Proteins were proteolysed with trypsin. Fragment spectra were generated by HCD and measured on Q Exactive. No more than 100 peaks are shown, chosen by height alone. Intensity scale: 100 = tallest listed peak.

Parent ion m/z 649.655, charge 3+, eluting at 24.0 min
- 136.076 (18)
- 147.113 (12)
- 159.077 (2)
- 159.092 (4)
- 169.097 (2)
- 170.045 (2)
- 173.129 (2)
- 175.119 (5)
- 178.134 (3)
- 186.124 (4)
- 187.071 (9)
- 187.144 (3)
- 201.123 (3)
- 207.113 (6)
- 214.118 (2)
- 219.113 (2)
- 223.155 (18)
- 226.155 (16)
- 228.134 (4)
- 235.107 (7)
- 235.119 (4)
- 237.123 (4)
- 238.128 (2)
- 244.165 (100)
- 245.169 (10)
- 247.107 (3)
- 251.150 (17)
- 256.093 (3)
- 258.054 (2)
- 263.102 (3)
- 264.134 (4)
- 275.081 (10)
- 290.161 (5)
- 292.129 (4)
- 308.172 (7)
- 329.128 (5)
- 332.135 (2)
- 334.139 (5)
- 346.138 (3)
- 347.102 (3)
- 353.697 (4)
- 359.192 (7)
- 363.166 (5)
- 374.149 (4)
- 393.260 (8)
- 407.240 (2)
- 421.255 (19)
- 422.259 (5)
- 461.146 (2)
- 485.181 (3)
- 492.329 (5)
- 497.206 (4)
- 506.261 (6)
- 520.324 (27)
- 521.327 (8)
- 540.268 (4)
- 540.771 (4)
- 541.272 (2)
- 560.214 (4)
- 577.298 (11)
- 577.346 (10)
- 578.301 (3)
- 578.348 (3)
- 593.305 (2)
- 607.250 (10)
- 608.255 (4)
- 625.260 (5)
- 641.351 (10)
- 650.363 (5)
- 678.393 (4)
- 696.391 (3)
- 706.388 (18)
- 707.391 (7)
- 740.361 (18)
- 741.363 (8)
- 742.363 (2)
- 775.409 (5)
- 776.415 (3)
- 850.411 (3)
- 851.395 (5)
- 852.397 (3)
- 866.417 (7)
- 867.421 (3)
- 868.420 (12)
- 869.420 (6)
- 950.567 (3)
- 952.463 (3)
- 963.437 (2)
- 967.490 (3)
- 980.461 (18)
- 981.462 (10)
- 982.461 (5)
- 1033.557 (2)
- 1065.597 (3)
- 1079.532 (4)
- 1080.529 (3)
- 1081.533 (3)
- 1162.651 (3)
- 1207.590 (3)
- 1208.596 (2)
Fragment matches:
244.17	y2
520.32	b5
421.26	b4
706.39	b7
223.16	a2
136.08	imm Y
740.36	y6
980.46	b9
251.15	b2
226.16	y2-H2O
868.42	y7
147.11	y1
577.30	y5
275.08	internal-C[Carbamidomethyl]N
245.17	y2 iso1
981.46	b9 iso1
577.35	b6
187.07	internal-GE
393.26	a4
741.36	y6 iso1
521.33	b5 iso1
308.17	b3
235.11	internal-YA
707.39	b7 iso1
866.42	b8
359.19	y3
506.26	y4
869.42	y7 iso1
207.11	internal-YA-CO
492.33	a5
334.14	internal-AFD
290.16	b3-H2O
851.40	y7-NH3
982.46	b9 iso2
422.26	b4 iso1
363.17	internal-QYA
292.13	internal-QY
353.70	b7^2
1079.53	b10
264.13	internal-QY-CO
540.27	b10^2
497.21	internal-YAFD
374.15	internal-C[Carbamidomethyl]NV
540.77	b10^2 iso1
228.13	internal-VQ
678.39	a7
186.12	internal-NV-CO
578.30	y5 iso1
852.40	y7-NH3 iso1
578.35	b6 iso1
347.10	internal-GEC[Carbamidomethyl]
850.41	y7-H2O
263.10	internal-FD
952.46	a9
1080.53	b10 iso1
1081.53	b10 iso2
867.42	b8 iso1
967.49	y8
1207.59	b11
461.15	internal-GEC[Carbamidomethyl]N
541.27	b10^2 iso2
963.44	b9-NH3
159.08	internal-GE-CO
219.11	internal-AF
1208.60	b11 iso1
742.36	y6 iso2
214.12	internal-NV
ID: HIGIVGEC[Carbamidomethyl]NVQYAFDPK (prob. 99%)
Monoisotopic mass: 1945.9356 Da